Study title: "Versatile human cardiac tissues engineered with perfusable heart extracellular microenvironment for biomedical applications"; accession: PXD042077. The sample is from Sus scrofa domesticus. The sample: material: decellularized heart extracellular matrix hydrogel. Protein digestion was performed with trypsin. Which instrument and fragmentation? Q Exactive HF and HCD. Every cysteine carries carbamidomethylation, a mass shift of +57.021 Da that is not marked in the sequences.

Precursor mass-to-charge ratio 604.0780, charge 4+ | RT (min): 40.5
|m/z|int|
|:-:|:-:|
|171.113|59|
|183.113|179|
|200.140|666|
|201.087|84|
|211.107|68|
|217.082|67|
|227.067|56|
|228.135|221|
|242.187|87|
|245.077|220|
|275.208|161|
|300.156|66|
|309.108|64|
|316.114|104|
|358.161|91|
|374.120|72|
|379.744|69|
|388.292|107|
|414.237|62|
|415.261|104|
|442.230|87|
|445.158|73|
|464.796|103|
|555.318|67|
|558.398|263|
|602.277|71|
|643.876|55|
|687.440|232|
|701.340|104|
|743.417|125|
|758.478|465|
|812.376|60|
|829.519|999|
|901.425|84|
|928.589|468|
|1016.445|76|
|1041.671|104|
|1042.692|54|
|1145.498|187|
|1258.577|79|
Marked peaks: y2 +KK = 275.208, y3 +L = 388.292, y5 +GL = 558.398, y6 +E = 687.440, y7 +A = 758.478, y7++ = 379.744, y8 +A = 829.519, y8++ = 415.261, y9 +V = 928.589, y9++ = 464.796, y10 +L = 1041.671, y14++ = 743.417, b2 +NL = 228.135, b2-NH3 = 211.107, b7-NH3 = 812.376, a2 = 200.140, internal-VA = 171.113, internal-AE = 201.087, internal-DT = 217.082, internal-ED-H2O = 227.067, internal-LK = 242.187, internal-ED = 245.077, internal-EVA = 300.156, internal-AED = 316.114, internal-DEL = 358.161, internal-EDE = 374.120, internal-AEDE = 445.158
Possible peptides:
#1 NLDTQKEVAEDELVAAEGLLKK (90%)
PTMs: none | Chemical formula: C104H177N27O38 | Calculated monoisotopic mass: 2412.2748 Da | Intensity explained: 82% | Residues whose order the peaks leave open: N1-L2, D3-V8, A9-E12, G18-L19